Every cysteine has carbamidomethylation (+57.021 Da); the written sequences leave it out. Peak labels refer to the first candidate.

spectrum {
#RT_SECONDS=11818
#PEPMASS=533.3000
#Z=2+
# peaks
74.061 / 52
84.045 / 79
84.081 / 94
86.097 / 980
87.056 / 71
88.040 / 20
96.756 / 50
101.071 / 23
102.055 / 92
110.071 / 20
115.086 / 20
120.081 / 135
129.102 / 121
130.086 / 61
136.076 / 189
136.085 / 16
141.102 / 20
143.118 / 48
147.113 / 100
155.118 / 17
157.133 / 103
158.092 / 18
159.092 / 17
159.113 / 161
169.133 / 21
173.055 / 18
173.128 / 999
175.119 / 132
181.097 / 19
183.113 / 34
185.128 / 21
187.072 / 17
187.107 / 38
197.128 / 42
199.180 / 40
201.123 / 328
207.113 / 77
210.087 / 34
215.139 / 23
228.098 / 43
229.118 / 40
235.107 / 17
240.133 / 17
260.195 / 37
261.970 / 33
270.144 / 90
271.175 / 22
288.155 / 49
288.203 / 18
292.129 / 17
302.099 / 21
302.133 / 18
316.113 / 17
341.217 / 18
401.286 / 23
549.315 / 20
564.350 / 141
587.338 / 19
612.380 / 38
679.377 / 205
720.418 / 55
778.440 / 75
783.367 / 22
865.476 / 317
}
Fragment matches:
y1: 175.119
y2: 288.203
y3: 401.286
y4: 564.350
y5: 679.377
y6: 778.440
y7: 865.476
b2: 201.123
b3: 288.155
y1-NH3: 158.092
y2-NH3: 271.175
b2-H2O: 183.113
b3-H2O: 270.144
a2: 173.128
internal SV-CO: 159.113
internal SV: 187.107
internal SVD: 302.133
immonium L/I: 86.097
immonium D: 88.040
immonium Y: 136.076
Best match: SLSVDYIIR (confident, 99%)
Modified residues: none | Molecular formula: C48H80N12O15 | Calculated mass: 1064.5866 Da | Backbone bonds with an ion: 7 of 8 | Protein match: Methyltransferase domain-containing protein (TRIADDRAFT_61334, B3SAP7) | Residues: 236-244 | Measured neutral mass: 1064.585 Da

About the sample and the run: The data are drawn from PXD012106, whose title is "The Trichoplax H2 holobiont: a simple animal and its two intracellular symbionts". Organism of origin: Trichoplax sp. H2. Recorded for this sample: material: whole animals. The peptides come from proteins digested with trypsin. Mass spectrometer Q Exactive, fragmentation HCD.